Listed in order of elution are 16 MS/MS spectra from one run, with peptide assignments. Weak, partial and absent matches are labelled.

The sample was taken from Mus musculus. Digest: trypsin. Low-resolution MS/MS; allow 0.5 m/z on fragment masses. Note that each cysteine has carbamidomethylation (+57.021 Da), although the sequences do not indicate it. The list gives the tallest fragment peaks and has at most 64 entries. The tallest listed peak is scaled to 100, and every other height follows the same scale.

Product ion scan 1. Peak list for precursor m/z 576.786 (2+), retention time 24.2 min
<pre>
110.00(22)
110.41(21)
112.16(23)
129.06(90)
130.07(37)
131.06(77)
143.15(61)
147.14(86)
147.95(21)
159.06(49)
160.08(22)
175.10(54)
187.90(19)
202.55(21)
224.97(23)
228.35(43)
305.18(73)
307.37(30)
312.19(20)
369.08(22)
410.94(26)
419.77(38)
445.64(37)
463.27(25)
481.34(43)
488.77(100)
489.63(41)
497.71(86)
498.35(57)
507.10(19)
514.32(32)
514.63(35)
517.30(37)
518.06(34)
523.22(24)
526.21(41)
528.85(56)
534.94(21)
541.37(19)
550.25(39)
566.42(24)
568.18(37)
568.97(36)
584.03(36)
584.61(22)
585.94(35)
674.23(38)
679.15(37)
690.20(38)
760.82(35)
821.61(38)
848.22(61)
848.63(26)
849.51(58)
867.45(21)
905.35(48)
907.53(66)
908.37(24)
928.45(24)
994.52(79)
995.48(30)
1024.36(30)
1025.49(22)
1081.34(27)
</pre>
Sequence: ASSSFRPN(deam)GTK
How sure: 98%
Other contenders: nothing close
Chemical formula: C48H77N15O18
Assignments:
y1-H2O+ 129.06
a2+ 131.06
y1+ 147.14
b2+ 159.06
y3+ 305.18
y7++ 410.94
y9++ 497.71
y5+ 517.30
y10++ 541.37
b9+ 905.35
y8+ 907.53
y8+ M+1 908.37
y9+ 994.52
y9+ M+1 995.48

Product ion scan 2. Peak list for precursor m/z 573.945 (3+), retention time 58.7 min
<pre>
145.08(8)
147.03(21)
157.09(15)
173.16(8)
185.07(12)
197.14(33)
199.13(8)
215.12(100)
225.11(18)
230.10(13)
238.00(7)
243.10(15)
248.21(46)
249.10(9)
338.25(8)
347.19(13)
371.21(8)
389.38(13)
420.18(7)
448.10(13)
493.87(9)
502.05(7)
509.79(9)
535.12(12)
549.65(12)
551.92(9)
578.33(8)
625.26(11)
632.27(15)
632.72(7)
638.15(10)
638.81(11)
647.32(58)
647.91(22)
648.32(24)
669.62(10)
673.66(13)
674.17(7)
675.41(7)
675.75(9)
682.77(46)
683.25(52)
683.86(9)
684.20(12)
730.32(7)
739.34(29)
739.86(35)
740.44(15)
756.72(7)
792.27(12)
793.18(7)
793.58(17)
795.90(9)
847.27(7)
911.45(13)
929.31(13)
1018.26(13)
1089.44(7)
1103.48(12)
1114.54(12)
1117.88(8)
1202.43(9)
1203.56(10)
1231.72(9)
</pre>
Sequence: ELLAN(deam)RDDCPSTVTK
How sure: 90%
Other contenders: nothing close
Chemical formula: C70H118N20O28S
Assignments:
y1+ 147.03
a2+ 215.12
b2-H2O+ 225.11
y2-H2O+ 230.10
b2+ 243.10
y2+ 248.21
b3-H2O+ 338.25
y3+ 347.19
y4+ 448.10
y5+ 535.12
y6+ 632.27
y11++ 647.32
y12++ 683.25
y13-H2O++ 730.32
y13++ 739.34
y7+ 792.27
y7+ M+1 793.18
y14++ 795.90

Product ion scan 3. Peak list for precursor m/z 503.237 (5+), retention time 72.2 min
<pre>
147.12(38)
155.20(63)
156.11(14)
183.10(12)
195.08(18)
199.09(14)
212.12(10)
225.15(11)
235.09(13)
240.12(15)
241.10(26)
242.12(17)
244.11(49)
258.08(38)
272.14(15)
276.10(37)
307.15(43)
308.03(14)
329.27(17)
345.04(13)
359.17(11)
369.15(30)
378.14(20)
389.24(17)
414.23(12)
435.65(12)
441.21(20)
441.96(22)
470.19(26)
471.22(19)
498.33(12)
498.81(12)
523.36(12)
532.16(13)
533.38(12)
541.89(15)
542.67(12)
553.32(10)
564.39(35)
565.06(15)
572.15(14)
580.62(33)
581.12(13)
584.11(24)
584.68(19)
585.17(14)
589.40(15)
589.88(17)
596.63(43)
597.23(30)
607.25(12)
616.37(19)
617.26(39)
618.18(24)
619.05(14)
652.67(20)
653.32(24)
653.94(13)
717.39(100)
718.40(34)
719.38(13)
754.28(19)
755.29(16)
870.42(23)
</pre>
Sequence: IQEQFKN(deam)GMMHGDKIHFYCK
How sure: 85%
Other contenders: nothing close
Chemical formula: C111H166N30O31S3
Assignments:
y1+ 147.12
b2-NH3+ 225.15
y2+ 307.15
y3+ 470.19
y14+++ 580.62
y4+ 617.26
y5+ 754.28

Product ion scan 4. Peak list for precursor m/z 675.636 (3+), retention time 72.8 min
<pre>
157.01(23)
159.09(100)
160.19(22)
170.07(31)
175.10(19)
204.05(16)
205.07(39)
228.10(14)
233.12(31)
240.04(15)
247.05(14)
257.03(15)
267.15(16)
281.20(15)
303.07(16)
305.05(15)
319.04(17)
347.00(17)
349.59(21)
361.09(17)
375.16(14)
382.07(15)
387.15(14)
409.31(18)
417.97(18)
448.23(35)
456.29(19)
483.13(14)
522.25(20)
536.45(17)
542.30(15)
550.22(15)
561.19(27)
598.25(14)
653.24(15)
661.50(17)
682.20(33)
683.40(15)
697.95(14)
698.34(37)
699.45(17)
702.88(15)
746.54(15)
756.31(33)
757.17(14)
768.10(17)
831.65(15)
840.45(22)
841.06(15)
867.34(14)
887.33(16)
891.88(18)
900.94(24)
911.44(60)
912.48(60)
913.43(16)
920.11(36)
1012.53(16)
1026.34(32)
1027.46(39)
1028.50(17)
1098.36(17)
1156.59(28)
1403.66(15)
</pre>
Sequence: WCAVSEHEN(deam)TKCISFR
How sure: 98%
Other contenders: nothing close
Chemical formula: C86H129N25O28S2
Assignments:
y1-H2O+ 157.01
immonium W 159.09
y1+ 175.10
y3++ 205.07
y2-NH3+ 305.05
a2+ 319.04
b2+ 347.00
y3+ 409.31
b3+ 417.97
y7++ 456.29
y4+ 522.25
y5+ 682.20
y7+ 911.44
y15++ 920.11
y8+ 1026.34

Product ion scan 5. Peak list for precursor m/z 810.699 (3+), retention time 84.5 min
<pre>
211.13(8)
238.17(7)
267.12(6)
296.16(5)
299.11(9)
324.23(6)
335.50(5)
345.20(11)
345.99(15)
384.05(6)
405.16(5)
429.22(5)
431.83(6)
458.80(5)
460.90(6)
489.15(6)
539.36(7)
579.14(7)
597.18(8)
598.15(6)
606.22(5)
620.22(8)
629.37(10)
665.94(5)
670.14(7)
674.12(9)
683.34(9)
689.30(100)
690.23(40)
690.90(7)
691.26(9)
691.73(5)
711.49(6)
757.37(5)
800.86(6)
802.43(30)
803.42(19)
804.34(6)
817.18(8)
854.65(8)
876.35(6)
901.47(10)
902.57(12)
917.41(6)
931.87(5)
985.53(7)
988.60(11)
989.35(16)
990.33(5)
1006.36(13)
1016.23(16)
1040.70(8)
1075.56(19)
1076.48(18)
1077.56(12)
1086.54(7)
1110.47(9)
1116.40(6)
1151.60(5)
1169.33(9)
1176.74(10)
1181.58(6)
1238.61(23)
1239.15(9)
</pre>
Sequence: KAVQN(deam)SCGCYSVSSVLPGCAER
How sure: 75%
Other contenders: KAVQ(deam)NSCGCYSVSSVLPGCAER 20%
Same sequence; the site is what is uncertain.
Assignments, taking the likeliest candidate:
b3+ 299.11
y6++ 345.20
b6+ 629.37
y6+ 689.30
y6+ M+1 690.23
y7+ 802.43
y7+ M+1 803.42
y8+ 901.47
y9+ 988.60
b9-NH3+ 989.35
b9-NH3+ M+1 990.33
b9+ 1006.36
y10+ 1075.56
b10+ 1169.33

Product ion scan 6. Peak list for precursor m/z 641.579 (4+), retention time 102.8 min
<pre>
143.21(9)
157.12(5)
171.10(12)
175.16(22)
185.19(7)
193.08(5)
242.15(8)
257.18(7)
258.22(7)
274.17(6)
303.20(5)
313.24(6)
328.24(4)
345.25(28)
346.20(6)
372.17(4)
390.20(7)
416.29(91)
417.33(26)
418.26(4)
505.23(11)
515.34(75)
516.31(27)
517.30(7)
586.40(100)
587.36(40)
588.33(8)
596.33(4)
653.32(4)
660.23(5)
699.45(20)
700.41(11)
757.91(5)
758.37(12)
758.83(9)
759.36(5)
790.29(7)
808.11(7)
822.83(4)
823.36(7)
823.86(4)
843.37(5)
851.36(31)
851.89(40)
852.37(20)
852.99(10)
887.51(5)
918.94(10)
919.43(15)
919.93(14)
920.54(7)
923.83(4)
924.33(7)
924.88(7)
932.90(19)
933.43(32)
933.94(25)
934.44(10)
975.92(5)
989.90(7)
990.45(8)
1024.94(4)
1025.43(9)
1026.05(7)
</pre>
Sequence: SSKSN(deam)GLDCVNRPVEGYLAVAAVR
How sure: 95%
Other contenders: nothing close
Chemical formula: C108H179N33O37S
Assignments:
y1+ 175.16
y2-NH3+ 257.18
y2+ 274.17
b3+ 303.20
y3-NH3+ 328.24
y3+ 345.25
b4-H2O+ 372.17
b4+ 390.20
y4+ 416.29
y4+ M+1 417.33
b5+ 505.23
y5+ 515.34
y5+ M+1 516.31
y6+ 586.40
y6+ M+1 587.36
y7+ 699.45
y7+ M+1 700.41
y14++ 757.91
b14++ 758.83
b8+ 790.29
b15++ 822.83
b16++ 851.89
y16++ 887.51
y9+ 919.43
b17++ 932.90
b19++ 1025.43

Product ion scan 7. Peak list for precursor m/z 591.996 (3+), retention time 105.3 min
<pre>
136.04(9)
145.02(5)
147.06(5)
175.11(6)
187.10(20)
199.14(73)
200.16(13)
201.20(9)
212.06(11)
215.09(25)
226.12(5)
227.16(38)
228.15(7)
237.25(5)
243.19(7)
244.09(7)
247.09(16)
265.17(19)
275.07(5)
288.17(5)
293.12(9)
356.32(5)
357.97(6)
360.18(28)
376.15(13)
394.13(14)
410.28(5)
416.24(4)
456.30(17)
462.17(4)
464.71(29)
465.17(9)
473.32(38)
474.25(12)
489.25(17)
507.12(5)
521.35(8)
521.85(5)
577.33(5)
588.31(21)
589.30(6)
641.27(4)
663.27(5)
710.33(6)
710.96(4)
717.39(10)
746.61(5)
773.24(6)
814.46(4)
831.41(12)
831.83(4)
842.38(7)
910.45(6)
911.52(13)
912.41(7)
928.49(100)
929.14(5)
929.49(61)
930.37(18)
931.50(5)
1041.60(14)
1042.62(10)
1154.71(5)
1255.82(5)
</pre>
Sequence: ILEYTLLPNEN(deam)GKLR
How sure: 99%
Other contenders: nothing close
Chemical formula: C80H132N20O25
Assignments:
immonium Y 136.04
y1+ 175.11
a2+ 199.14
b2+ 227.16
y4++ 237.25
y2+ 288.17
b3+ 356.32
y8++ 464.71
y4+ 473.32
y4+ M+1 474.25
y9++ 521.35
y5+ 588.31
y5+ M+1 589.30
y6+ 717.39
y7+ 831.41
y8-H2O+ 910.45
y8+ 928.49
y9+ 1041.60
y9+ M+1 1042.62
y10+ 1154.71
y11+ 1255.82

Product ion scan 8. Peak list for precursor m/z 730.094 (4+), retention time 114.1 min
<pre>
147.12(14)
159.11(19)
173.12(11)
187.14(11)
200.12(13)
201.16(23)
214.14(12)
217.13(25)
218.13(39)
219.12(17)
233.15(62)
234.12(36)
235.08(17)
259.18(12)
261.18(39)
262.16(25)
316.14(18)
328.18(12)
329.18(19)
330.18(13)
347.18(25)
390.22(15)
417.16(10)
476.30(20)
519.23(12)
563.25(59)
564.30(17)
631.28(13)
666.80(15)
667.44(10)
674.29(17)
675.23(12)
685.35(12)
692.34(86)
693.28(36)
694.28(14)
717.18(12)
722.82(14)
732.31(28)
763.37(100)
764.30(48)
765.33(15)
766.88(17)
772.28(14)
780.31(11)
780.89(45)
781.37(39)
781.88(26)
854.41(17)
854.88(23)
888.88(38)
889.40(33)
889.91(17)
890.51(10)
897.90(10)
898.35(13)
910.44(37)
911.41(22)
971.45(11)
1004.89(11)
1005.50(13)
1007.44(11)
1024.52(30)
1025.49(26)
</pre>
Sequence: FLEEAKN(deam)HYQAEVFSVNFAESEEAK
How sure: 75%
Other contenders: FLEEAKNHYQ(deam)AEVFSVNFAESEEAK 20%
Same sequence; the site is what is uncertain.
Assignments, taking the likeliest candidate:
y1+ 147.12
y2-H2O+ 200.12
y2-NH3+ 201.16
y2+ 218.13
a2+ 233.15
b2+ 261.18
y3-H2O+ 329.18
y3+ 347.18
b3+ 390.22
y4+ 476.30
b4+ 519.23
y5+ 563.25
y5+ M+1 564.30
b10++ 631.28
b11++ 666.80
y6-H2O+ 674.29
y6+ 692.34
y6+ M+1 693.28
y7+ 763.37
y7+ M+1 764.30
b13++ 780.89
b14++ 854.88
b15++ 897.90
y8+ 910.44
y8+ M+1 911.41
y9-NH3+ 1007.44
y9+ 1024.52

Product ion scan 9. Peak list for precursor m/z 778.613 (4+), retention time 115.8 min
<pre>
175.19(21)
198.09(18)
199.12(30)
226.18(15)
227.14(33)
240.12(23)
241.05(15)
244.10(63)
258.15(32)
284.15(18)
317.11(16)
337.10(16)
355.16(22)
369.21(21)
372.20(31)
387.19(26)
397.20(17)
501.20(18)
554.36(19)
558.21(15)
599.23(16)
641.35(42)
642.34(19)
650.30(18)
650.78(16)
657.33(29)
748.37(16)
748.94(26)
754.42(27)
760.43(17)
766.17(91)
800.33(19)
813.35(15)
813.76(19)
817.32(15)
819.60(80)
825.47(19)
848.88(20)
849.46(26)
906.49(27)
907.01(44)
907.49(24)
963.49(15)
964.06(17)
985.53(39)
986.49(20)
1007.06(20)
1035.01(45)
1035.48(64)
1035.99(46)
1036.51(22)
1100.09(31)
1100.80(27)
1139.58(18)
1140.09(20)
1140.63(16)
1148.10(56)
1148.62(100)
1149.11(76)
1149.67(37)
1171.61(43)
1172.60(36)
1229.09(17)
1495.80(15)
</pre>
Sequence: N(deam)QQEGVCPEGSIDNSPVKWCALSHLER
How sure: 65%
Other contenders: NQ(deam)QEGVCPEGSIDNSPVKWCALSHLER 30%
Same sequence; the site is what is uncertain.
Assignments, taking the likeliest candidate:
y1+ 175.19
b2-H2O+ 226.18
b2-NH3+ 227.14
b2+ 244.10
b3-NH3+ 355.16
b3+ 372.20
b4+ 501.20
y4+ 554.36
b5+ 558.21
y5+ 641.35
y5+ M+1 642.34
b12++ or y10++ 650.78
b6+ 657.33
y12++ 748.37
y6+ 754.42
y20+++ 766.17
b7+ 817.32
y7+ 825.47
y15++ 906.49
y8+ 985.53
y8+ M+1 986.49
y18++ 1035.48
y20++ 1148.10
y9+ 1171.61
y9+ M+1 1172.60
y12+ 1495.80

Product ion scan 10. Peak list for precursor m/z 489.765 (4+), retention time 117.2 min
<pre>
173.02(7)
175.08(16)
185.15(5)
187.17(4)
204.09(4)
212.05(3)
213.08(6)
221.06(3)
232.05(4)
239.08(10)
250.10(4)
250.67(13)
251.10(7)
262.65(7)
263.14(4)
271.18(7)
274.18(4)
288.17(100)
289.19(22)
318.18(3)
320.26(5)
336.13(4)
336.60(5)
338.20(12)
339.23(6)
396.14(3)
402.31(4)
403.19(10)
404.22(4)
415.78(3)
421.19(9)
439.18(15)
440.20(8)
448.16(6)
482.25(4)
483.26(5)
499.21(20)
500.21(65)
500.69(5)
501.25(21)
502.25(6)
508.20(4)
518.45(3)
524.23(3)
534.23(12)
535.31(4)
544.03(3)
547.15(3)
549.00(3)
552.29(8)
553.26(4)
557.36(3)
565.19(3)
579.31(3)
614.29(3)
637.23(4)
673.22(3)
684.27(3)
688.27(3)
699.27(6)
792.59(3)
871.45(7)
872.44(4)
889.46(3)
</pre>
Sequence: SLHTLFGDKLCAIPN(deam)LR
How sure: 98%
Other contenders: nothing close
Chemical formula: C87H142N24O25S
Assignments:
y1+ 175.08
y4++ 250.67
y2-NH3+ 271.18
y2+ 288.17
b3+ 338.20
y3+ 403.19
y3+ M+1 404.22
b4-H2O+ 421.19
b4+ 439.18
y4-H2O+ 482.25
y4-NH3+ 483.26
y4+ 500.21
b5-H2O+ 534.23
b5-H2O+ M+1 535.31
b5+ 552.29
b5+ M+1 553.26
b6+ 699.27
b8+ 871.45
b8+ M+1 872.44

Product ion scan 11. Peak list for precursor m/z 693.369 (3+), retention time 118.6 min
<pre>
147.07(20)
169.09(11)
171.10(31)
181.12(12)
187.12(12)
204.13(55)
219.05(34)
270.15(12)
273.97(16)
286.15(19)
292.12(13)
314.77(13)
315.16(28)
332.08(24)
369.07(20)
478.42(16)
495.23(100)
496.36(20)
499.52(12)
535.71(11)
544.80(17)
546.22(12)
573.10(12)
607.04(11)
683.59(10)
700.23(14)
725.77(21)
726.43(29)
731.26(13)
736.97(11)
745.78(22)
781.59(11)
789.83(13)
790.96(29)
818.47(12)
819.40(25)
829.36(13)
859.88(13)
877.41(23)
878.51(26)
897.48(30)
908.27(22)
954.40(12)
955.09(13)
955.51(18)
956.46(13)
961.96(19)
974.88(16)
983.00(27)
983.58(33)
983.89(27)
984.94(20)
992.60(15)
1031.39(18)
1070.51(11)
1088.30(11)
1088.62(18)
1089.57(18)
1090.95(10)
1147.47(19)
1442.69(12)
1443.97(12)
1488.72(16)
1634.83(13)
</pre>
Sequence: IGDTIEFRGPN(deam)GLLVYQGK
How sure: 80%
Other contenders: IGDTIEFR(cit)GPNGLLVYQGK 5%
Same sequence; the site is what is uncertain.
Assignments, taking the likeliest candidate:
y1+ 147.07
b2+ 171.10
y2-NH3+ 187.12
y2+ 204.13
b3+ 286.15
y3-NH3+ or b6++ 315.16
y3+ 332.08
b4-H2O+ 369.07
y4+ 495.23
y4+ M+1 496.36
y13++ 725.77
y14++ 789.83
y8+ 877.41
y16++ 897.48
y17++ 954.40
y18++ 983.00
y9+ 992.60
y10+ 1089.57

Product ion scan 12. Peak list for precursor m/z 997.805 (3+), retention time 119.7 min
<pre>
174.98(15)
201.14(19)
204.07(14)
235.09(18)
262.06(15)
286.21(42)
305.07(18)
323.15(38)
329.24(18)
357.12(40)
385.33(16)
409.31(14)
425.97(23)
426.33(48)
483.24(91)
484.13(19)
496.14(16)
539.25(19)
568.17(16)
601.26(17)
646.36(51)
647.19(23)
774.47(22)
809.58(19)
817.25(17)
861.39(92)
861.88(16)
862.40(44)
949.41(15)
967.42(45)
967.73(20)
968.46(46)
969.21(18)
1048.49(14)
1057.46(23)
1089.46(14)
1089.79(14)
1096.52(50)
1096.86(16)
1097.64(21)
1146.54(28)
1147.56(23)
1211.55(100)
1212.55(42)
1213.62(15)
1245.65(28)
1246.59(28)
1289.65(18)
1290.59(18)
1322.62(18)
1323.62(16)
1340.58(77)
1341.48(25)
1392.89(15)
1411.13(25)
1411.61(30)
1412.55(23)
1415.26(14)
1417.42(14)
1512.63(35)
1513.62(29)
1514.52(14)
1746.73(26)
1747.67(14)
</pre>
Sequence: GQHPLSIQPMGVSFTAEN(deam)EGTYYGPPGR
How sure: 98%
Other contenders: nothing close
Chemical formula: C132H195N35O43S
Assignments:
y1+ 174.98
b3-H2O+ 305.07
b3+ 323.15
y3+ 329.24
y4+ 426.33
y5+ 483.24
y5+ M+1 484.13
y6+ 646.36
y6+ M+1 647.19
b8+ 861.39
y9-H2O+ 949.41
y9+ 967.42
y20-NH3++ or y20-H2O++ 1057.46
b10+ 1089.46
y10+ 1096.52
b11+ 1146.54
b11+ M+1 1147.56
y11+ 1211.55
y11+ M+1 1212.55
b12+ 1245.65
y12-H2O+ 1322.62
y12-H2O+ M+1 1323.62
y12+ 1340.58
y12+ M+1 1341.48
y13+ 1411.61
y13+ M+1 1412.55
y14+ 1512.63
y14+ M+1 1513.62
y16+ 1746.73
y16+ M+1 1747.67

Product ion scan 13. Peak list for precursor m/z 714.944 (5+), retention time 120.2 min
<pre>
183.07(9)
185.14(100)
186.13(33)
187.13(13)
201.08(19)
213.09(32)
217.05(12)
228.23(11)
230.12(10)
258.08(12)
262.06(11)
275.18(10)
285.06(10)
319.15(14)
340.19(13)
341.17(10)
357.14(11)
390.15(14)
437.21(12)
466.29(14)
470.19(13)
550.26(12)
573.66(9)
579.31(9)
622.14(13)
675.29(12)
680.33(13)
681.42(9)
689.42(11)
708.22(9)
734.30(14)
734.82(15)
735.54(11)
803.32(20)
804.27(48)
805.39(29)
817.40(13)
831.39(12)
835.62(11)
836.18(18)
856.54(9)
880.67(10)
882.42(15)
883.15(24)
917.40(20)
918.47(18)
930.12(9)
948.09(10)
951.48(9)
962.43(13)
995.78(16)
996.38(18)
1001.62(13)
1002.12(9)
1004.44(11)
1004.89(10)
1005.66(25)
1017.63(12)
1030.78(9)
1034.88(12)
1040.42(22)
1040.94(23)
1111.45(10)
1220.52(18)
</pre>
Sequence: LVQEVTDFAKTCVADESAANCDKSLHTLFGDK selected as M+1
How sure: 98%
Other contenders: nothing close
Chemical formula: C152H241N41O54S2
Assignments:
a2+ 185.14
b2+ 213.09
y2+ 262.06
y3+ 319.15
y4+ 466.29
b4+ 470.19
y5+ 579.31
y6+ 680.33
y7+ 817.40
y23+++ 856.54
y16++ 882.42
y18++ 1004.44
y9+ 1017.63
y19++ 1040.42
y22++ 1220.52

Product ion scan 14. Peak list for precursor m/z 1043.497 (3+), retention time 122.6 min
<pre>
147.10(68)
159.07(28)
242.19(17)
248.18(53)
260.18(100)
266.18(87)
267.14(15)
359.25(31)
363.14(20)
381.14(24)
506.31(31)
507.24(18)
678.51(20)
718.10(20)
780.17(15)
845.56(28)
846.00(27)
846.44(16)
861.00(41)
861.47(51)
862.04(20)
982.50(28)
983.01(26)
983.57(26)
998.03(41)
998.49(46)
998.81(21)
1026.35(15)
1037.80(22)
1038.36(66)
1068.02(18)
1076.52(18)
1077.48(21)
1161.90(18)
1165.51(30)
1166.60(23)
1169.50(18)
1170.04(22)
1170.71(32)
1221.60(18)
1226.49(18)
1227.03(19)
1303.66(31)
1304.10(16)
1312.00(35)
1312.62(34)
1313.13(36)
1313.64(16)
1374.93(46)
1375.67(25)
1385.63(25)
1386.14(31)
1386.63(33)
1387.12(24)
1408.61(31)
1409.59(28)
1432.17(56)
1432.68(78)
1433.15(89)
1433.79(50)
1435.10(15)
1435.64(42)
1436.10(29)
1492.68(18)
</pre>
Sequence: HKDGSYSAFGDQN(deam)GEREGNTWLTAFVLK
How sure: 80%
Other contenders: nothing close
Assignments:
y1+ 147.10
immonium W 159.07
y2-H2O+ 242.19
b2-H2O+ 248.18
y2+ 260.18
b2+ 266.18
y3+ 359.25
b3-H2O+ 363.14
b3+ 381.14
y4+ 506.31
y6+ 678.51
b20+++ 718.10
b21+++ 780.17
y15++ 861.00
y17++ 982.50
y27+++ 998.03
b19++ 1026.35
p-H2O+++ 1037.80
b20++ 1076.52
b11+ 1165.51
b11+ M+1 1166.60
b21++ 1169.50
b22++ 1226.49
b24++ 1312.00
y25++ 1374.93
b25++ 1385.63
b13+ 1408.61
b13+ M+1 1409.59
y26++ 1432.17
b26++ 1435.64

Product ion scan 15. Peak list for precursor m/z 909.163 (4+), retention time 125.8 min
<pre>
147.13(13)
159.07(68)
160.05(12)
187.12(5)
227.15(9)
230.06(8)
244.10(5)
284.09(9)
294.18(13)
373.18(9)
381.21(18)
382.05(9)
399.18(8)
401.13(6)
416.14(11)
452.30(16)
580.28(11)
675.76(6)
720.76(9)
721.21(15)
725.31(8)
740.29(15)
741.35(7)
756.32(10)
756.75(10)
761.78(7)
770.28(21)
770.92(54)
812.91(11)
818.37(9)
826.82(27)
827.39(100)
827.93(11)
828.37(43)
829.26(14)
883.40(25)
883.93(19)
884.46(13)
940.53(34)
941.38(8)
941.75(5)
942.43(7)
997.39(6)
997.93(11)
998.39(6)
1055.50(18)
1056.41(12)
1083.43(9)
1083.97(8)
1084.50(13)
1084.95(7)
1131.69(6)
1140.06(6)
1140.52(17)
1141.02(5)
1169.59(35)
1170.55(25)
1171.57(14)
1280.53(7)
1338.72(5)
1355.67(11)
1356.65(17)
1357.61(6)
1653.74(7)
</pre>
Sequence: KDEPNNHGSGEDCVIILDN(deam)GLWNDISCQASFK
How sure: 85%
Other contenders: KDEPNNHGSGEDCVIILDNGLWNDISCQASFK selected as M+1 5%
Chemical formula: C153H233N43O56S2
Assignments, taking the likeliest candidate:
y1+ 147.13
immonium W 159.07
b3++ 187.12
b2+ 244.10
y2+ 294.18
b3+ 373.18
y3+ 381.21
y4+ 452.30
y5+ 580.28
b13++ 721.21
y6+ 740.29
y6+ M+1 741.35
b14++ 770.28
b7-NH3+ 818.37
b15++ 826.82
y7+ 827.39
b16++ 883.40
y8+ 940.53
y8+ M+1 941.38
b18++ 997.93
y9+ 1055.50
y9+ M+1 1056.41
b20++ 1083.43
b21++ 1140.06
y10+ 1169.59
y10+ M+1 1170.55
b12+ 1280.53
y11+ 1355.67

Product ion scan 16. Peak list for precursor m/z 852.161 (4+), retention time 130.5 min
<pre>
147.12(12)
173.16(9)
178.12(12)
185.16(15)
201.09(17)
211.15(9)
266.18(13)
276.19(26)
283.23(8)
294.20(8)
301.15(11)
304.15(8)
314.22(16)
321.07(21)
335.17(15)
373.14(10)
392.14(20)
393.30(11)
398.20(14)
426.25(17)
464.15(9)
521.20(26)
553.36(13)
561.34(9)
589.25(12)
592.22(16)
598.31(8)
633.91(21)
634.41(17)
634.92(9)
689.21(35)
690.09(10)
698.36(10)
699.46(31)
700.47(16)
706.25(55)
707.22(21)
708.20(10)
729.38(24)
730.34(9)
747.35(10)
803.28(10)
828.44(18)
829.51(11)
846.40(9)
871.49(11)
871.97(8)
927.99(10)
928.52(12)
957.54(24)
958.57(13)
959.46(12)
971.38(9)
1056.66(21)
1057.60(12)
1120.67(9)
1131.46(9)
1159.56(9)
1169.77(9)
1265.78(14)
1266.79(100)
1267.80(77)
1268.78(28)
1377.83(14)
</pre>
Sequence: CCAEANPPACYGTVLAEFQPLVEEPKN(deam)LVK
How sure: 85%
Other contenders: nothing close
Chemical formula: C149H233N37O48S3
Assignments:
y1+ 147.12
b2+ 321.07
b3+ 392.14
b4+ 521.20
b5+ 592.22
y11++ 633.91
b6-NH3+ 689.21
b6-NH3+ M+1 690.09
y6+ 699.46
y6+ M+1 700.47
b6+ 706.25
b6+ M+1 707.22
b7+ 803.28
y7+ 828.44
y7+ M+1 829.51
y15++ 871.49
y16++ 927.99
y8+ 957.54
y8+ M+1 958.57
b9+ 971.38
y9+ 1056.66
y9+ M+1 1057.60
b10+ 1131.46
y10+ 1169.77
y11+ 1266.79
y11+ M+1 1267.80
y12-NH3+ 1377.83